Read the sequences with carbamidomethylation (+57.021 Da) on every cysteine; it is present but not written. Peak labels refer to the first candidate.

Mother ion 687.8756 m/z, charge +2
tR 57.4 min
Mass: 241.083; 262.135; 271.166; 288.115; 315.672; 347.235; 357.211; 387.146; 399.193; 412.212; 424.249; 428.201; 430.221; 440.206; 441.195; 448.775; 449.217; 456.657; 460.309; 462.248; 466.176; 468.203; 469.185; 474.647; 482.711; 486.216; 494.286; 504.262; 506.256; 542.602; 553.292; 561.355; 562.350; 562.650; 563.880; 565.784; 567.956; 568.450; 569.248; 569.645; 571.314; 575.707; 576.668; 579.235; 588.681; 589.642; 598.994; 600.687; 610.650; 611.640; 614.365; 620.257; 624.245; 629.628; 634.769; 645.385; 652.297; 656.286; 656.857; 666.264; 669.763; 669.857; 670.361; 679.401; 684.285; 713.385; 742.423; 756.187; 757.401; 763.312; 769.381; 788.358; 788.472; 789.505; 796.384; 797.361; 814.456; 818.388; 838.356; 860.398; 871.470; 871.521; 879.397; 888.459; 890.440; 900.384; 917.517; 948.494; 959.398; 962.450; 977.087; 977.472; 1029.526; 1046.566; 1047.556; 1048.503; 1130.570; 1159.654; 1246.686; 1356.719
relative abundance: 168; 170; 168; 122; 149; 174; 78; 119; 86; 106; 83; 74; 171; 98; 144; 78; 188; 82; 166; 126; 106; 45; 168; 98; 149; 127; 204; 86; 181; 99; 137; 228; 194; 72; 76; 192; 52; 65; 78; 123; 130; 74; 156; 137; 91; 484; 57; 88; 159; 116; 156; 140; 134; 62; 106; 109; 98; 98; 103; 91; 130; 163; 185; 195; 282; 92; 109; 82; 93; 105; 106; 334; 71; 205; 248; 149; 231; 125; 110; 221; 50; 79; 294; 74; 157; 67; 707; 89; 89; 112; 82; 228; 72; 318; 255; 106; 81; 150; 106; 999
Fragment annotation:
m/z 347.24: y3
m/z 440.21: b4-H2O
m/z 441.20: b4-NH3
m/z 460.31: y4
m/z 561.36: y5
m/z 569.25: b5-H2O
m/z 571.31: y10-H2O++
m/z 684.29: b6-NH3
m/z 788.47: y7
m/z 796.38: b7-H2O
m/z 797.36: b7-NH3
m/z 917.52: y8
m/z 1029.53: y9-NH3
m/z 1046.57: y9
m/z 1159.65: y10
m/z 1246.69: y11
First choice: QSLEENITILSK, 99%
Molecular formula: C59H103N15O22; Calculated mass: 1373.7402 Da; Precursor error: -2.6 ppm; Share of listed intensity explained: 21%; Bonds covered: 8 of 11; Observed mass: 1373.737 Da

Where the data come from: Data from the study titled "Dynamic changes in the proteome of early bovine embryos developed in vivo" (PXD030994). This sample is of Bos taurus origin. The study follows proteome changes across preimplantation development of bovine embryos produced in vivo in superovulated, inseminated donor cows. Pools of embryos at successive stages (8-12 cell, morula, compact morula, blastocyst in these runs) were compared by label-free spectral counting, with pairwise comparisons between consecutive stages. Recorded for this sample: strain: Holstein (donor dams); material: pooled embryos; setting: developed in vivo; time: blastocyst. Enzyme used for proteolysis: trypsin. Mass spectrometer: timsTOF Pro.